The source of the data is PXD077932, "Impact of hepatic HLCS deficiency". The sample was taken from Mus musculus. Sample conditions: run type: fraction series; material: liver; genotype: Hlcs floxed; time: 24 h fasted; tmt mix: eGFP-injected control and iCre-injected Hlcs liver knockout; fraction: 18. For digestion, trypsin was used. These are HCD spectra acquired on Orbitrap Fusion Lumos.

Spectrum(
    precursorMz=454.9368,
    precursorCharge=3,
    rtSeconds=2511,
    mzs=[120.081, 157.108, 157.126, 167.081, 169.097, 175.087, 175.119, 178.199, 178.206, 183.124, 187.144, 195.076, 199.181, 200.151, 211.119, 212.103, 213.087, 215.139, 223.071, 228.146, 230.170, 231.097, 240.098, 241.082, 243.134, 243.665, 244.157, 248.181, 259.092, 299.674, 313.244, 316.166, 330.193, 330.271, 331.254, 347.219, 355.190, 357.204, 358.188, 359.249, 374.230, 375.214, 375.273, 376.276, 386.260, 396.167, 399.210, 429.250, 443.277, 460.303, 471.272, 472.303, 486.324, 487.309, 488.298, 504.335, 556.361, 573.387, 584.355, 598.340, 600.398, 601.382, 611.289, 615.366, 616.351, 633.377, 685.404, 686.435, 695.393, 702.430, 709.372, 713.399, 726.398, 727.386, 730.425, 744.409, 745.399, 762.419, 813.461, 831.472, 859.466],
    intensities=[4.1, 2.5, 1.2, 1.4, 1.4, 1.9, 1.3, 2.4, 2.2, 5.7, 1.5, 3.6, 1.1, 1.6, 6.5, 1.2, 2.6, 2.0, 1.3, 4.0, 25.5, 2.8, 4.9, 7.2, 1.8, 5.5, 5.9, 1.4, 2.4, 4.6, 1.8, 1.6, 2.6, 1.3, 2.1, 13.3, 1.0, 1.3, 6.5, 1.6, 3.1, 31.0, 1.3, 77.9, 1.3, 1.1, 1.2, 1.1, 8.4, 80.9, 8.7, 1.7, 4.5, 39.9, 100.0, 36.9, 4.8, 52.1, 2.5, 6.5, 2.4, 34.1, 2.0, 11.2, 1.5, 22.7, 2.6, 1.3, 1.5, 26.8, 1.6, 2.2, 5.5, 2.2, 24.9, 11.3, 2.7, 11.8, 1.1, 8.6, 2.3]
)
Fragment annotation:
- 376.276: y1
- 504.335: y2
- 633.377: y3
- 762.419: y4
- 228.146: b2
- 375.214: b3
- 488.298: b4
- 601.382: b5
- 730.425: b6
- 859.466: b7
- 359.249: y1-NH3
- 486.324: y2-H2O
- 487.309: y2-NH3
- 244.157: y2-NH3++
- 615.366: y3-H2O
- 616.351: y3-NH3
- 744.409: y4-H2O
- 745.399: y4-NH3
- 429.250: y5-H2O++
- 211.119: b2-NH3
- 357.204: b3-H2O
- 358.188: b3-NH3
- 471.272: b4-NH3
- 584.355: b5-NH3
- 713.399: b6-NH3
- 200.151: a2
- 347.219: a3
- 460.303: a4
- 573.387: a5
- 702.430: a6
- 831.472: a7
- 215.139: int. IE-CO
- 231.097: int. EE-CO
- 241.082: int. EE-H2O
- 243.134: int. IE
- 259.092: int. EE
- 120.081: imm F
- 230.170: intact tag
Rank 1: RAFLIEEQK[+229.1629]
Conf.: high, 99%
Modifications: a TMT 6/10/11-plex tag on K9 | Molecular formula: C59[13C]4H104N15[15N]O17 | Theoretical neutral mass: 1361.7870 Da | Precursor mass error: +1.2 ppm | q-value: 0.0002 | Taxon: Mus musculus | Neutral mass: 1361.789 Da | Order taken from the database: R1-A2